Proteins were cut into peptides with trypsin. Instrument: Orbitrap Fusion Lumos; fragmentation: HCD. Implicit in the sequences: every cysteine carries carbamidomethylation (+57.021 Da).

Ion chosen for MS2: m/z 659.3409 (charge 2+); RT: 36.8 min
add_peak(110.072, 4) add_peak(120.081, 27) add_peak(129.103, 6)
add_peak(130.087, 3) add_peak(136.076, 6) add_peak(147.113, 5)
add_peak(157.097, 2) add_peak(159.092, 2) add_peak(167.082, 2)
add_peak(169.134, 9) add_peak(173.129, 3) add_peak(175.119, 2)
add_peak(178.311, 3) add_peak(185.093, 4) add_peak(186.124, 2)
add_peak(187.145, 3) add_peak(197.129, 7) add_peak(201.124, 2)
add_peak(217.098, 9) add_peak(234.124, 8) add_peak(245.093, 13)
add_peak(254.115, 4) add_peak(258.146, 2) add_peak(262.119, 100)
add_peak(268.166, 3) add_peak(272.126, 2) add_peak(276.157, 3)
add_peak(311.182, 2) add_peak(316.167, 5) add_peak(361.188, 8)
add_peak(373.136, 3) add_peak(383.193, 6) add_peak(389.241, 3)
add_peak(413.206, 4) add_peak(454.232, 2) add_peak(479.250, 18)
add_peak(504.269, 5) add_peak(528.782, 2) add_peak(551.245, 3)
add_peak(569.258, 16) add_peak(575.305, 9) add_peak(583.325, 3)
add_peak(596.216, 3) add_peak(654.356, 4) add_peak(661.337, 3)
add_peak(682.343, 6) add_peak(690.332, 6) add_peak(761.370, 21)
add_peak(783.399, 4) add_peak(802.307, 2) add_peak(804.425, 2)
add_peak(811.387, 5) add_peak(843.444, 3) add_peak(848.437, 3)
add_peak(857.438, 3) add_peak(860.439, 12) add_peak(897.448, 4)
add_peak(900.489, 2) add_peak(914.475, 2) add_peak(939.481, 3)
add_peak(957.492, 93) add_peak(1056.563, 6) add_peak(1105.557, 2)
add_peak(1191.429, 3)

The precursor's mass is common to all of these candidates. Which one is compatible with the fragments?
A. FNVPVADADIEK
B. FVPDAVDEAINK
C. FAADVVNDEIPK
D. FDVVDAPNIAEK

Choice A, FNVPVADADIEK. For the b and y ions, the match counts are 14 for A, 1 for B, 1 for C and 3 for D.

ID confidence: near certain, 99%
Matched peaks: {"y1": 147.113, "y2": 276.157, "y3": 389.241, "y4": 504.269, "y5": 575.305, "y6": 690.332, "y7": 761.370, "y8": 860.439, "y9": 957.492, "y9^2": 479.250, "y10": 1056.563, "y10^2": 528.782, "b2": 262.119, "b3": 361.188, "y1-18": 129.103, "y1-17": 130.087, "y2-18": 258.146, "y9-18": 939.481, "b2-17": 245.093, "a2": 234.124, "internal VP-28": 169.134, "internal VP": 197.129, "internal PVA": 268.166, "internal ADAD": 373.136, "internal PVAD": 383.193, "internal PVADA": 454.232, "internal PVADAD": 569.258, "imm. F": 120.081}